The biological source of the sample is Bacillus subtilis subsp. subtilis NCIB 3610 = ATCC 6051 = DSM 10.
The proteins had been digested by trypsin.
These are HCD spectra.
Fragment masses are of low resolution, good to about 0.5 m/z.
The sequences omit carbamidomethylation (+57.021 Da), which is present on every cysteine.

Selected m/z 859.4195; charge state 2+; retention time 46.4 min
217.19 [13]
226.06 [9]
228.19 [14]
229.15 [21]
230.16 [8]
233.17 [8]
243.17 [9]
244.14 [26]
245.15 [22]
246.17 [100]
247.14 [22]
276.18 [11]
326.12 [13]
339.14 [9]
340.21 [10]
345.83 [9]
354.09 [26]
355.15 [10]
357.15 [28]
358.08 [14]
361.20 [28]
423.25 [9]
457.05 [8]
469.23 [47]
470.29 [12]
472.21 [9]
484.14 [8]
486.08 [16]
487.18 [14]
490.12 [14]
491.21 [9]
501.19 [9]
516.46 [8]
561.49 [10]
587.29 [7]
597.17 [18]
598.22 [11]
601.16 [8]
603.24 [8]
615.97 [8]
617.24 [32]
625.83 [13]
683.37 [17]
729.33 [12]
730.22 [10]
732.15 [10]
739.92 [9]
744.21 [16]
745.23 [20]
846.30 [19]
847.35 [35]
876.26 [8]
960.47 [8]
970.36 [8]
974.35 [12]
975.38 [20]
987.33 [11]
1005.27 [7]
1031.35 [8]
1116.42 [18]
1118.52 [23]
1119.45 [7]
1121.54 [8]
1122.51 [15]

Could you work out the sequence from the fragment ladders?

The neutral mass of the precursor (m/z 859.4195, 2+) is 1716.824 Da.

The y-ion series, read from the C-terminus, with a start of 19.018 (water plus a proton):
y2 246.17: +227.15 = tentatively A + R, or K/Q + V, or L/I + N, order unknown
y3 361.20: +115.03 = D
y4 490.12: +128.92 = E
y5 603.24: +113.12 = L/I
y6 732.15: +128.91 = E
y7 846.30: +114.15 = N
y8 974.35: +128.05 = K/Q
y9 1121.54: +147.19 = F
Step from the last y ion to MH+: 596.29 = an unassigned stretch

b-ion series, N-terminus onward, starting at 1.007 (a proton):
b(n) 354.09: +353.08 = an unassigned stretch
b(n) 469.23: +115.14 = D
b(n) 597.17: +127.94 = K/Q
b(n) 744.21: +147.04 = F

Combined: (353.08 Da)D(K/Q)F(K/Q)NELED(227.15 Da). These steps give only the mass of each gap. L stands for leucine or isoleucine, which have the same mass.

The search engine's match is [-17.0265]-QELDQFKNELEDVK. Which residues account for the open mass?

353.08 Da is [-17.0265]-QEL, whose residues add up to 353.159.
227.15 Da is VK, whose residues add up to 227.163.
Whole peptide: calculated 1716.821 Da, measured 1716.824.

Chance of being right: 99%
Annotation: 246.17 [y2], 361.20 [y3], 490.12 [y4], 603.24 [y5], 732.15 [y6], 846.30 [y7], 974.35 [y8], 1121.54 [y9], 561.49 [y9 2+], 354.09 [b3], 469.23 [b4], 597.17 [b5], 744.21 [b6], 228.19 [y2-H2O], 229.15 [y2-NH3], 472.21 [y4-H2O], 326.12 [a3], 470.29 [b4 13C]